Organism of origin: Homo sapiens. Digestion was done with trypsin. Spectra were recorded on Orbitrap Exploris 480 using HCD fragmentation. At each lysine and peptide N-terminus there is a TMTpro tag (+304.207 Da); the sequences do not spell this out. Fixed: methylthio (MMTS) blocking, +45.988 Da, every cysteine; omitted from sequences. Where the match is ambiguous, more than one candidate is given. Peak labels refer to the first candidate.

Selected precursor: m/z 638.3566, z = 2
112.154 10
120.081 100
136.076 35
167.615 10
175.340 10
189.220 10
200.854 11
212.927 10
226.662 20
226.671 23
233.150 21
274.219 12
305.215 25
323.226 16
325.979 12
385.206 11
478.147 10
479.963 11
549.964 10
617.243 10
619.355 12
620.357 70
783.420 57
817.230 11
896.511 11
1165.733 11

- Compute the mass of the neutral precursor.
  Multiplying (m/z − 1.00728) by 2 gives a neutral mass of 1274.699 Da.

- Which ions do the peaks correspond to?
  120.081 (immonium F), 136.076 (immonium Y), 233.150 (y2), 305.215 (whole tag), 620.357 (b3), 783.420 (b4), 896.511 (b5)

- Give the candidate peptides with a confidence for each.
    LSDYLFTL (good, 95%)

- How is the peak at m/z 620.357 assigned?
  m/z 620.357: b3, the first 3 residues (LSD), charge 1+.